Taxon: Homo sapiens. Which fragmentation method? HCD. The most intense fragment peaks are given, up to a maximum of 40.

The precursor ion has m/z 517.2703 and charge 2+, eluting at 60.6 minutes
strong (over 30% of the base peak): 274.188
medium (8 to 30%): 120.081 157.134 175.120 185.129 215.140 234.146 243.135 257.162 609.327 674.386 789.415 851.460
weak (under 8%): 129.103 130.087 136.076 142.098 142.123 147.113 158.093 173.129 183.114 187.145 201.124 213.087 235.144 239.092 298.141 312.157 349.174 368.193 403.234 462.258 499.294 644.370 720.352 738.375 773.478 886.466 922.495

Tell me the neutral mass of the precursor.
Taking the proton mass 1.00728 off the m/z and then multiplying by 2 gives 1032.526 Da.

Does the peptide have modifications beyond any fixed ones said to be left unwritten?
No.

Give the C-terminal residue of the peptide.
Arginine (R)

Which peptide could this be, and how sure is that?
FPDGTLEVR
Assignment confidence: almost certain

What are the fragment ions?
120.081 imm. F, 158.093 y(1)-17, 175.120 y(1), 187.145 int. TL-28, 213.087 int. PD, 215.140 int. TL, 243.135 int. LE, 257.162 y(2)-17, 274.188 y(2), 403.234 y(3), 499.294 y(4)-17, 674.386 y(6), 789.415 y(7), 886.466 y(8)

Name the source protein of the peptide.
Leucine-rich repeat and immunoglobulin-like domain-containing nogo receptor-interacting protein 1 (LINGO1, Q96FE5), residues 477 to 485.

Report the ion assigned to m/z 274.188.
The annotation at m/z 274.188 is y(2), which stands for the last 2 residues (VR), charge 1+.

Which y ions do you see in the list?
y1, y2, y3, y6, y7 and y8.